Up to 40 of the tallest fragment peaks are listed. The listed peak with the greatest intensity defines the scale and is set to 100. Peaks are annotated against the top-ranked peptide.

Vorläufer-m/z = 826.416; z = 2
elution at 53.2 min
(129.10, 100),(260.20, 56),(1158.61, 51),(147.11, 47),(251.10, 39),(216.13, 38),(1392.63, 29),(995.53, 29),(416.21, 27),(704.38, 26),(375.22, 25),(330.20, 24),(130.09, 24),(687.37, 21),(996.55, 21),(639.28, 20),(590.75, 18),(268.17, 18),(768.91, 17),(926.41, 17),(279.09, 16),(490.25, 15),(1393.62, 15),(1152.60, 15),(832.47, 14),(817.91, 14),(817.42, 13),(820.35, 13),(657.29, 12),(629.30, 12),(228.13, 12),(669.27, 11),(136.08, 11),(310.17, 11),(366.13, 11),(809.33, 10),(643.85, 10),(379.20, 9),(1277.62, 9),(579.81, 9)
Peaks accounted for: y1 +K 147.11, y2 +L 260.20, y3 +D 375.22, y4 +D 490.25, y6 +TI 704.38, y7 +K 832.47, y8 +Y 995.53, y9 +Y 1158.61, y9 2+ 579.81, y10 2+ +K 643.85, y11 2+ +S 687.37, y12 2+ +Y 768.91, b2 +DY 279.09, b3 +S 366.13, b5 +KY 657.29, b6 +Y 820.35, b10 1277.62, b11 +D 1392.63, y1-H2O 129.10, y1-NH3 130.09, b5-H2O 639.28, a2 251.10, precursor-H2O 2+ 817.42, precursor-NH3 2+ 817.91, int(SK) 216.13, int(YSK) 379.20, Y immonium 136.08
Best match: DYSKYYKTIDDLK 99%
PTMs: none; Explained intensity: 76%; Bonds covered: 11 of 12; Precursor neutral mass: 1650.817 Da; Residues the ladder does not order: T8-I9

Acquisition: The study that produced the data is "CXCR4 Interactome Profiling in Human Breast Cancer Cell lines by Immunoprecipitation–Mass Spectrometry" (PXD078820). The sample derives from Homo sapiens. The study maps proteins interacting with the chemokine receptor CXCR4 in human breast cancer cell lines by immunoprecipitation–mass spectrometry. CXCR4 pull-downs were done in MDA-MB-231 cells (control, wild-type CXCR4 overexpression, Δ242–248 CXCR4 overexpression) and HCC70 cells (control, wild-type CXCR4 overexpression), each with matched IgG control pull-downs. The digesting enzyme was trypsin. Spectra were acquired by HCD fragmentation; the instrument was Q Exactive HF.